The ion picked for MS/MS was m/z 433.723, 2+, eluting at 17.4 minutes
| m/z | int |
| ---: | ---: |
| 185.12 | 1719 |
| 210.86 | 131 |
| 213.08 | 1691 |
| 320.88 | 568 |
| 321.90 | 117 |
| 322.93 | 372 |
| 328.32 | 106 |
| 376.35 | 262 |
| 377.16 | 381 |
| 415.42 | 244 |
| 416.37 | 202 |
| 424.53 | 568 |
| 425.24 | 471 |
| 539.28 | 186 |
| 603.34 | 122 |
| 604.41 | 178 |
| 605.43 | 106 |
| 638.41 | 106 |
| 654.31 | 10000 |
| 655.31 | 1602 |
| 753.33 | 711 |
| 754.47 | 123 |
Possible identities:
1. IVN(+0.98)NYSR | 0.95
PTMs: deamidation on N3; Formula: C37H59N11O13; Calculated mass: 865.4294 Da; Cleavages seen: 2 of 6; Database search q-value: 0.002; Neutral mass: 865.431 Da; Order not shown by the fragments: N3-R7
Peak identities: 185.12 [a2], 213.08 [b2], 377.16 [y6++], 654.31 [y5], 655.31 [y5 13C], 753.33 [y6], 754.47 [y6 13C]

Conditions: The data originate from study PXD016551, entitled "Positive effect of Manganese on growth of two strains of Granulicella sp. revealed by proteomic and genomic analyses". Sample origin: Granulicella sp. Sample conditions: strain: 5B5; genome: CP046444; material: cells (cytosolic protein extract); time: day 4 of growth; medium: PSYL5 medium. Digestion was done with trypsin. Measured on LTQ Orbitrap Velos (CID). The fragment scans are low resolution (about ±0.5 m/z).